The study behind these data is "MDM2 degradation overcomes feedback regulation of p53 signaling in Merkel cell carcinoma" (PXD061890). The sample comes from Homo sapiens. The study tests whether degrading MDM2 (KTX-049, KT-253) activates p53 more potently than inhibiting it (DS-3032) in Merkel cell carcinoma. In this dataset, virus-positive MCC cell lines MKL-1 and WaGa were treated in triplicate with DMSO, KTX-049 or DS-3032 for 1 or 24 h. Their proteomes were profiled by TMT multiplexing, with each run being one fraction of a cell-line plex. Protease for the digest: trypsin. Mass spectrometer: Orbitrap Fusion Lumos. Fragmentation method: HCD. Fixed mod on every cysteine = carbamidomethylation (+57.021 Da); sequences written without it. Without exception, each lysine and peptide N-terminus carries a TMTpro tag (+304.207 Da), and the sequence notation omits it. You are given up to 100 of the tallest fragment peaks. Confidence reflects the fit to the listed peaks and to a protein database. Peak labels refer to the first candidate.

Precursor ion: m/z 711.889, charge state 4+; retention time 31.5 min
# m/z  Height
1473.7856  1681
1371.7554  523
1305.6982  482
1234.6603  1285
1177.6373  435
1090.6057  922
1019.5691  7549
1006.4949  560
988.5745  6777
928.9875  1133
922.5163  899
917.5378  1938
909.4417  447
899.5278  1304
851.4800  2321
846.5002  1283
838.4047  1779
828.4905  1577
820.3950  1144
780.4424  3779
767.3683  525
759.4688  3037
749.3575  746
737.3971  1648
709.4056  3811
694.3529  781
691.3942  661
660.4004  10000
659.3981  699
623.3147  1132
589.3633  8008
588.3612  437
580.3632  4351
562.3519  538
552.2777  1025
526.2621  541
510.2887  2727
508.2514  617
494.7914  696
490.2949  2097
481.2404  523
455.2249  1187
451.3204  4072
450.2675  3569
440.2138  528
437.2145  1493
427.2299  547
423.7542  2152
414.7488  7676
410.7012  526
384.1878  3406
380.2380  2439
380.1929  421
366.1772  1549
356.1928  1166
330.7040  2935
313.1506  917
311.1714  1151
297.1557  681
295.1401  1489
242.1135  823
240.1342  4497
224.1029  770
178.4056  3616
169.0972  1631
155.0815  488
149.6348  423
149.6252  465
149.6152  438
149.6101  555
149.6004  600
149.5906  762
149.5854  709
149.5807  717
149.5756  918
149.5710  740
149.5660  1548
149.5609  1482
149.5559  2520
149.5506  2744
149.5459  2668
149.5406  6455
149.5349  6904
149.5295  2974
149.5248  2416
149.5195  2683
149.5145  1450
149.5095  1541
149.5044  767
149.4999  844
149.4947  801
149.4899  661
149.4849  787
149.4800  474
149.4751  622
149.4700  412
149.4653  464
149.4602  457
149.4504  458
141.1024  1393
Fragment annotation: 451.3204: y1 +K | 580.3632: y2 +E | 709.4056: y3 +E | 780.4424: y4 +A | 851.4800: y5 +A | 922.5163: y6 +A | 1019.5691: y7 +P | 510.2887: y7++ | 1090.6057: y8 +A | 1177.6373: y9 +S | 1234.6603: y10 +G | 1305.6982: y11 +A | 1473.7856: y13 +PA | 737.3971: y13++ | 928.9875: y18++ | 490.2949: b3 +GGA | 589.3633: b4 +V | 660.4004: b5 +A | 759.4688: b6 +V | 846.5002: b7 +S | 917.5378: b8 +A | 988.5745: b9 +A | 1371.7554: b14 | 562.3519: y2-H2O | 691.3942: y3-H2O | 828.4905: b7-H2O | 899.5278: b8-H2O | 141.1024: int(AP-CO) | 155.0815: int(PG) | 169.0972: int(AP) | 224.1029: int(PGS-H2O) | 240.1342: int(AAP) | 242.1135: int(PGS) | 297.1557: int(AAPG) | 311.1714: int(AAPA) | 313.1506: int(APGS) | 384.1878: int(PGSAA) | 440.2138: int(PAAAE) | 455.2249: int(PAAGSA) | 481.2404: int(PGSAAP)
First choice: GGAVAVSAAPGSAAPAAGSAPAAAEEK
Confidence: 99%
Modifications: only the fixed ones
Formula: C110[13C]14H204N30[15N]4O41
Calculated monoisotopic mass: 2843.5274 Da
Bonds covered: 19 of 26
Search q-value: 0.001
Organism: Homo sapiens